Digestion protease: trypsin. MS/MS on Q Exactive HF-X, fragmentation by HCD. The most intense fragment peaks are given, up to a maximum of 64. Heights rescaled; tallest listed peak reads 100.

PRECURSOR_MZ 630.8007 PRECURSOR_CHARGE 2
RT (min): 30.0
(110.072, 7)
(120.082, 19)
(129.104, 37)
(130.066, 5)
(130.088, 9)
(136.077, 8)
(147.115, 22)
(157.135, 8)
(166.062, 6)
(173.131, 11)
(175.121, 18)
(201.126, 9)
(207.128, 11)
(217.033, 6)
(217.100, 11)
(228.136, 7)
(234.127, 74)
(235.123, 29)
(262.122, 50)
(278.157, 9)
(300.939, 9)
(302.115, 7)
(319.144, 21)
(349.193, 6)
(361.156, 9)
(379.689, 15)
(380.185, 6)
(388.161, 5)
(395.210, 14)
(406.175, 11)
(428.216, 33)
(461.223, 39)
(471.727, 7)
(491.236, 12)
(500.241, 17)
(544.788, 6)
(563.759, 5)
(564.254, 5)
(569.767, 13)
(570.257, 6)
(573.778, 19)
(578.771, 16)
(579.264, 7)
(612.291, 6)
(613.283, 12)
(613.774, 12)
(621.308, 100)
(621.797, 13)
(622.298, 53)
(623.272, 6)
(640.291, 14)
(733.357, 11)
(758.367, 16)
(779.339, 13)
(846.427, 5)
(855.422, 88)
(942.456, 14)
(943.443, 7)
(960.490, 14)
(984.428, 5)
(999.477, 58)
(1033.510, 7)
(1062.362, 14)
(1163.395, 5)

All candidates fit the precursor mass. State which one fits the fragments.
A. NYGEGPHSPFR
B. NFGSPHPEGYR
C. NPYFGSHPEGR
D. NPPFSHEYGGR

Answer: B

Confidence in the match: 99%
Peak labels: 110.072 imm. H; 120.082 imm. F; 136.077 imm. Y; 175.121 y1; 207.128 int. PH-CO; 234.127 a2; 235.123 int. PH; 262.122 b2; 302.115 b3-NH3; 319.144 b3; 379.689 y6^2; 395.210 y3; 406.175 b4; 428.216 y7^2; 461.223 int. PHPE; 471.727 y8^2; 491.236 y9-H2O^2; 500.241 y9^2; 573.778 y10^2; 621.308 y5; 621.797 precursor-H2O^2; 623.272 b6-NH3; 640.291 b6; 758.367 y6; 855.422 y7; 942.456 y8; 999.477 y9